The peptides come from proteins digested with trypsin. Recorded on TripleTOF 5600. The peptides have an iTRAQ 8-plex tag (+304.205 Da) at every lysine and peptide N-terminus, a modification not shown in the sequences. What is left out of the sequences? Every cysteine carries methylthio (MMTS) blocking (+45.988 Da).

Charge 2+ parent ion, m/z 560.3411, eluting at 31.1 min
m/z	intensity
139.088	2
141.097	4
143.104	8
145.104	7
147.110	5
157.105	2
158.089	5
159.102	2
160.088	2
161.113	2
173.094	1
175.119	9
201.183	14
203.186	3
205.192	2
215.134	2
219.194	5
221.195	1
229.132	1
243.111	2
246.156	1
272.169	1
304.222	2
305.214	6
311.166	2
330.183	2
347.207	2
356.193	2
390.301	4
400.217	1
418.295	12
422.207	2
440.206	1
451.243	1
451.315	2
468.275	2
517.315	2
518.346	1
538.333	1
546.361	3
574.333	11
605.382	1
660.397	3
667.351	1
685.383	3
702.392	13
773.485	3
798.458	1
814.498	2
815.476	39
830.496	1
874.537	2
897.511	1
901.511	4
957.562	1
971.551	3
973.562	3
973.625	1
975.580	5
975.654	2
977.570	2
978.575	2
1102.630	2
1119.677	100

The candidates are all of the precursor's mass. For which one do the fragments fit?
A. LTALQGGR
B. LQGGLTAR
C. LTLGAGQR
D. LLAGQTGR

B, peptide LQGGLTAR. Ion matches (b and y): 3 for A, 11 for B, 3 for C and 3 for D.

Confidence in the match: 99%
Peak annotations:
mz,ion
1119.68,p+
702.39,y7+
418.30,b1+
574.33,y6+
175.12,y1+
305.21,whole tag
390.30,a1+
660.40,b4+
546.36,b2+
773.49,b5+
347.21,y3+
330.18,y3-NH3+
517.32,y5+
874.54,b6+
243.11,internal QGG
356.19,internal QGGL
229.13,y2-NH3+
246.16,y2+